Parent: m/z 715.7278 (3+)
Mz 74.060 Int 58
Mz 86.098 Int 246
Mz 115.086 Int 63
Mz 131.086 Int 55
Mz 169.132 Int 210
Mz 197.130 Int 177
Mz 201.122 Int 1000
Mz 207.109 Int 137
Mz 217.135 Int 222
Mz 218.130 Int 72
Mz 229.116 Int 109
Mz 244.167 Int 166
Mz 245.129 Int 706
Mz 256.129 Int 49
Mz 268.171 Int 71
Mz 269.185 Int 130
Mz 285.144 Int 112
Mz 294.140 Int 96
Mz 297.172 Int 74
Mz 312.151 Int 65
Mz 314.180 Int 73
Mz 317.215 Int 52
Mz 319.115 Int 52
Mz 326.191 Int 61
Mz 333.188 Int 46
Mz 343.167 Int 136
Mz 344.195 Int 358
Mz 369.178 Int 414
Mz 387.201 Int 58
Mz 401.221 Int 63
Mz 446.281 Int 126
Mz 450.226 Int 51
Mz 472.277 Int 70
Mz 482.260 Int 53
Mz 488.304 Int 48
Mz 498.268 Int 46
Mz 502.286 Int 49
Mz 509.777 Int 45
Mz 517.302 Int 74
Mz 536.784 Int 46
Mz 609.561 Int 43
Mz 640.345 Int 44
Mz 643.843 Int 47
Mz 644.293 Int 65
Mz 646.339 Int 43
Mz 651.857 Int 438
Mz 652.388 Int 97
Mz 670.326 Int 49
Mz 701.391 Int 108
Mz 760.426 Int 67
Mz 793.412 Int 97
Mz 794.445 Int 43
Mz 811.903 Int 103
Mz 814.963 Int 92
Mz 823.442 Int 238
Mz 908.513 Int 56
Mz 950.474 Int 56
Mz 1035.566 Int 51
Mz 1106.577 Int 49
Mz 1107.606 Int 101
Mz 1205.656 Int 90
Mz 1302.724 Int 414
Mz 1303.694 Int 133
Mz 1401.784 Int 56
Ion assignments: 333.188 = y3 +ASR, 446.281 = y4 +L, 517.302 = y5 +A, 646.339 = y6 +E, 793.412 = y7 +F, 1035.566 = y9 +NK, 1106.577 = y10 +A, 1205.656 = y11 +V, 1302.724 = y12 +P, 651.857 = y12^2, 1401.784 = y13 +V, 701.391 = y13^2, 823.442 = y15^2 +PF, 908.513 = y17^2 +GL, 229.116 = b2 +DI, 387.201 = b4 +TG, 814.963 = b15^2, 245.129 = y2-NH3, 509.777 = y9-NH3^2, 312.151 = b3-H2O, 369.178 = b4-H2O, 482.260 = b5-H2O, 201.122 = a2, 169.132 = internal-VP-CO, 197.130 = internal-VP, 314.180 = internal-ANK, 344.195 = internal-PFV, 74.060 = Imm-T, 86.098 = Imm-L/I
Best match: DITGLPFVPVANKFEALASR
Assignment confidence: 99%
Alternative assignments: n/a
Monoisotopic mass: 2144.1630 Da; Bonds covered: 14 of 19; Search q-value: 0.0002; Protein match: fumarate hydratase (LOC724321, A0A7M7MPS0); Position in protein: 299-318; Precursor neutral mass: 2144.162 Da; Order not shown by the fragments: D1-I2, P6-F7, N12-K13, A18-R20

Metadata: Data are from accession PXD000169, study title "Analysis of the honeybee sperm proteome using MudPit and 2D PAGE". Organism of origin: Apis mellifera. Sample details: material: sperm; time: adult male, 2-3 weeks after emergence; method: MudPIT, strong cation exchange then C18, Agilent QTOF. Digestion enzyme: trypsin.